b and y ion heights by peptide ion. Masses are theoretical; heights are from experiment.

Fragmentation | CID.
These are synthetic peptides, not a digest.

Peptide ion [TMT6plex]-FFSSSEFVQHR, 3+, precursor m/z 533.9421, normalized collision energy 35
156.593:2.8% = y2²⁺
175.119:13.9% = y1
220.622:5.6% = y3²⁺
270.156:13.9% = y4²⁺
312.178:30.6% = y2
343.690:44.4% = y5²⁺
377.239:16.7% = b1
408.212:16.7% = y6²⁺
440.236:100.0% = y3
451.728:33.3% = y7²⁺
495.244:27.8% = y8²⁺
524.307:47.2% = b2
539.305:27.8% = y4
611.339:33.3% = b3
612.294:25.0% = y10²⁺
686.373:75.0% = y5
698.371:41.7% = b4
713.354:30.6% = b10²⁺
785.403:27.8% = b5
815.416:22.2% = y6
902.448:5.6% = y7
914.446:72.2% = b6
1061.514:25.0% = b7
1160.583:5.6% = b8

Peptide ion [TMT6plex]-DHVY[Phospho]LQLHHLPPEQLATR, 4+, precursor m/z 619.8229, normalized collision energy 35
230.648:7.0% = y4²⁺
291.166:1.0% = b3²⁺
294.677:1.0% = y5²⁺
345.197:3.0% = b1
347.204:4.0% = y3
359.198:3.0% = y6²⁺
387.884:1.0% = y10³⁺
407.725:7.0% = y7²⁺
412.681:7.0% = b4²⁺
433.570:1.0% = y11³⁺
439.218:1.0% = b8³⁺
456.251:100.0% = y8²⁺
460.288:6.0% = y4
469.223:4.0% = b5²⁺
471.265:3.0% = y12³⁺
482.256:10.0% = b2
484.904:44.0% = b9³⁺
512.793:2.0% = y9²⁺
513.951:24.0% = y13³⁺
522.599:49.0% = b10³⁺
533.252:8.0% = b6²⁺
551.646:3.0% = y14³⁺
554.950:12.0% = b11³⁺
581.324:8.0% = b3
587.301:17.0% = b12³⁺
588.346:21.0% = y5
589.794:15.0% = b7²⁺
630.315:5.0% = b13³⁺
632.656:3.0% = y15³⁺
649.852:3.0% = y11²⁺
658.323:17.0% = b8²⁺
665.679:7.0% = y16³⁺
673.001:10.0% = b14³⁺
706.394:3.0% = y12²⁺
710.696:3.0% = b15³⁺
711.365:5.0% = y17³⁺
717.389:7.0% = y6
726.853:39.0% = b9²⁺
734.375:6.0% = b16³⁺
770.423:5.0% = y13²⁺
783.395:72.0% = b10²⁺
814.442:13.0% = y7
826.965:3.0% = y14²⁺
831.921:3.0% = b11²⁺
880.448:2.0% = b12²⁺
911.495:37.0% = y8
937.438:1.0% = b5
944.969:3.0% = b13²⁺
948.480:3.0% = y15²⁺
998.014:5.0% = y16²⁺
1008.998:1.0% = b14²⁺
1024.579:2.0% = y9
1065.497:3.0% = b6
1066.544:2.0% = y17²⁺
1178.581:2.0% = b7

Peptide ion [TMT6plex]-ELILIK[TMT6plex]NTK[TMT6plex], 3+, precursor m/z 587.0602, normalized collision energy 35
359.213:43.0% = b1
376.276:17.0% = y1
472.297:54.0% = b2
474.816:43.0% = y4²⁺
477.323:13.0% = y2
531.358:52.0% = y5²⁺
591.366:17.0% = y3
641.929:20.0% = b7²⁺
644.442:66.0% = y7²⁺
692.452:19.0% = b8²⁺
698.465:42.0% = b4
700.984:100.0% = y8²⁺
811.549:23.0% = b5
948.624:7.0% = y4
1061.708:2.0% = y5
1168.807:1.0% = b6
1174.792:2.0% = y6

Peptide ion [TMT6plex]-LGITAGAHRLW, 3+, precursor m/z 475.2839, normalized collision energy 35
205.097:18.0% = y1
306.174:83.0% = y4²⁺
318.181:10.0% = y2
341.693:29.0% = y5²⁺
343.254:15.0% = b1
370.204:99.0% = y6²⁺
400.276:23.0% = b2
405.722:73.0% = y7²⁺
456.246:39.0% = y8²⁺
513.360:68.0% = b3
541.299:2.0% = y10²⁺
553.835:47.0% = b9²⁺
610.377:72.0% = b10²⁺
611.341:100.0% = y4
614.407:69.0% = b4
682.378:30.0% = y5
685.445:29.0% = b5
739.400:87.0% = y6
742.466:41.0% = b6
810.437:23.0% = y7
813.503:24.0% = b7
911.485:3.0% = y8

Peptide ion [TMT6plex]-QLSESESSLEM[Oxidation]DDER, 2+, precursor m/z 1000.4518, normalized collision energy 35
304.162:75.0% = y2
358.229:25.0% = b1
419.188:50.0% = y3
471.313:25.0% = b2
687.387:50.0% = b4
903.462:75.0% = b6
990.494:50.0% = b7
1097.442:50.0% = y9
1190.610:25.0% = b9
1313.516:50.0% = y11
1319.653:75.0% = b10
1466.688:25.0% = b11
1529.591:25.0% = y13
1581.715:50.0% = b12
1642.675:25.0% = y14
1696.742:100.0% = b13

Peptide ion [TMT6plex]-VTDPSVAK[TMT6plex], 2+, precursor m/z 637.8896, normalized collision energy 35
329.239:7.0% = b1
376.276:9.0% = y1
430.286:4.0% = b2
447.313:7.0% = y2
473.774:2.0% = y7²⁺
545.313:89.0% = b3
546.381:14.0% = y3
729.398:6.0% = b5
730.466:100.0% = y5
828.466:4.0% = b6
845.493:4.0% = y6
899.504:4.0% = b7
946.541:11.0% = y7

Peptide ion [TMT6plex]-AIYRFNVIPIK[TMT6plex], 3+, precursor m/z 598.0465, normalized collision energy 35
293.710:8.0% = y3²⁺
301.207:4.0% = b1
367.232:10.0% = b4²⁺
376.276:22.0% = y1
414.291:5.0% = b2
489.360:14.0% = y2
497.787:15.0% = b6²⁺
530.342:2.0% = y7²⁺
547.321:34.0% = b7²⁺
577.355:5.0% = b3
586.413:100.0% = y3
603.863:17.0% = b8²⁺
652.390:5.0% = b9²⁺
689.924:3.0% = y9²⁺
699.497:14.0% = y4
708.932:4.0% = b10²⁺
746.466:12.0% = y10²⁺
798.565:2.0% = y5
912.608:1.0% = y6
994.567:1.0% = b6
1059.676:2.0% = y7
1093.636:6.0% = b7
1206.720:13.0% = b8
1416.856:1.0% = b10

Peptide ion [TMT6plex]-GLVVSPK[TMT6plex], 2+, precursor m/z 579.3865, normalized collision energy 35
287.192:23.0% = b1
330.218:2.0% = y4²⁺
376.276:39.0% = y1
400.276:56.0% = b2
436.294:4.0% = y6²⁺
473.328:90.0% = y2
499.344:100.0% = b3
560.361:74.0% = y3
598.413:56.0% = b4
659.429:72.0% = y4
685.445:42.0% = b5
758.497:50.0% = y5
782.497:7.0% = b6
871.581:9.0% = y6